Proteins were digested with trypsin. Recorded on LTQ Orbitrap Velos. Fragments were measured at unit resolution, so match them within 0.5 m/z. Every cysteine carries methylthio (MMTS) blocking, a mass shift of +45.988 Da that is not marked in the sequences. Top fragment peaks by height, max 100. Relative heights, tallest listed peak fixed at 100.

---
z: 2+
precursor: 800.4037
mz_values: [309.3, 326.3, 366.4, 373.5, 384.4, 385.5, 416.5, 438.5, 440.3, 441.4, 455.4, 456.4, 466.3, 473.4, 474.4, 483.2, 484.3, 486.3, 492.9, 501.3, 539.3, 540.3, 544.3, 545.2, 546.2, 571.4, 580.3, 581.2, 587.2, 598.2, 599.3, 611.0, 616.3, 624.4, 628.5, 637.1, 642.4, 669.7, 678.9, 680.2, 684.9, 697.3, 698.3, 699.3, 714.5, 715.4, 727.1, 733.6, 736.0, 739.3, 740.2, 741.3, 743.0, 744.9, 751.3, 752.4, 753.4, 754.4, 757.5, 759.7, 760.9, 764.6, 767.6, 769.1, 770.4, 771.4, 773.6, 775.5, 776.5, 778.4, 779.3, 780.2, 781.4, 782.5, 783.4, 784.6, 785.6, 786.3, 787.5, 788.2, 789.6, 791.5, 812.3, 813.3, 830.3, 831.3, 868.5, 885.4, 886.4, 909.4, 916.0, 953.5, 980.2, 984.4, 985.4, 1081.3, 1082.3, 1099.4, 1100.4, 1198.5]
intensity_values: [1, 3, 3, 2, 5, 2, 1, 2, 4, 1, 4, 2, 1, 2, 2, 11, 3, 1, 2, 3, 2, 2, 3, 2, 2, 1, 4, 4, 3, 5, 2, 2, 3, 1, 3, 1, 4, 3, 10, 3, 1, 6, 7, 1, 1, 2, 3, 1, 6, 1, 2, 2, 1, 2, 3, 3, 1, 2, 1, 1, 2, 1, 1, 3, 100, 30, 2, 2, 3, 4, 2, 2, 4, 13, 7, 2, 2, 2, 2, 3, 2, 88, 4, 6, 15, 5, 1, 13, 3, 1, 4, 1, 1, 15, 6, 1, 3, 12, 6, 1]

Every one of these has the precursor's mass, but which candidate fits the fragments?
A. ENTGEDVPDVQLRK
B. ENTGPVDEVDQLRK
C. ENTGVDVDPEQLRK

The peptide is ENTGVDVDPEQLRK (C).

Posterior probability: 99%
Fragment matches:
ion	m/z
b5-H2O	483.2
b5-H2O isotope	484.3
y4	544.3
b6-H2O	598.2
y12 2+	678.9
b7-H2O	697.3
b7-NH3	698.3
b7-NH3 isotope	699.3
y6-H2O	752.4
y6-H2O isotope	753.4
y6	770.4
y6 isotope	771.4
precursor-H2O 2+	791.5
b8-H2O	812.3
b8-NH3	813.3
b8	830.3
b8 isotope	831.3
y7	885.4
y7 isotope	886.4
y8	984.4
y8 isotope	985.4
y9	1099.4
y9 isotope	1100.4